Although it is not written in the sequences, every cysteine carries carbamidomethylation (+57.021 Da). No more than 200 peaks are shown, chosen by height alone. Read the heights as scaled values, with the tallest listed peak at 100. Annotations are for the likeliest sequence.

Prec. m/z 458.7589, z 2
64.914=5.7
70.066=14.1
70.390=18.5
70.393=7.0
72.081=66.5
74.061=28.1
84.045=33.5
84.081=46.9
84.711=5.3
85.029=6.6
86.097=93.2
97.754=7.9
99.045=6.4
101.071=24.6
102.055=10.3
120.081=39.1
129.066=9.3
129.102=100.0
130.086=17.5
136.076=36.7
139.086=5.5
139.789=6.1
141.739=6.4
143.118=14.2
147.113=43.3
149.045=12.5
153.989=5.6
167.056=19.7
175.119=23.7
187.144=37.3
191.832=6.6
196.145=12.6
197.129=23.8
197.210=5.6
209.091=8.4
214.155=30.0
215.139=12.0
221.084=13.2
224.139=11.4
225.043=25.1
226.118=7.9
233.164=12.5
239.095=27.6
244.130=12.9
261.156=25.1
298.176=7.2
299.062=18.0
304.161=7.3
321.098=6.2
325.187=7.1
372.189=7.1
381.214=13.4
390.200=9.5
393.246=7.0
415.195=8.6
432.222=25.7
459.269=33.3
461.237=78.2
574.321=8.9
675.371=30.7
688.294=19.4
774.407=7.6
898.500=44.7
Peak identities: y(1)-H2O = 129.10; imm. L/I = 86.10; y(4) = 461.24; imm. K-NH3 = 84.08; y(1) = 147.11; imm. E-H2O = 84.05; y(6) = 675.37; a(2) = 214.16; imm. T = 74.06; y(2) = 261.16; a(1) = 101.07; y(1)-NH3 = 130.09; y(2)-NH3 = 244.13; b(2)-H2O = 224.14; imm. E = 102.06; y(3) = 390.20; y(5) = 574.32; y(3)-H2O = 372.19; b(3)-H2O = 325.19
Peptide matches:
1. QLTIAENK (confidence 0.99)
Modified residues: none
Calculated monoisotopic mass: 915.5025 Da
Mass error: +0.8 ppm
Explained intensity: 47%
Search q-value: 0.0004
From protein: Tetratricopeptide repeat protein (Fjoh_0660, A5FM68)
Location: 368-375
Taxon: Flavobacterium johnsoniae
Precursor neutral mass: 915.503 Da

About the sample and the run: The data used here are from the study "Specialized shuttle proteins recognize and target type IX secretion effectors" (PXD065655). Source species: Flavobacterium johnsoniae. Sample conditions: strain: CJ1827 (streptomycin-resistant derivative of ATCC 17061); material: cell lysate; medium: Casitone Yeast Extract (CYE); extract: anti-GFP co-immunoprecipitation after DSSO cross-linking. Cleaved with trypsin. MS instrument: Q Exactive Plus. Processing: isotope clusters collapsed and converted to charge 1; other peaks left as measured.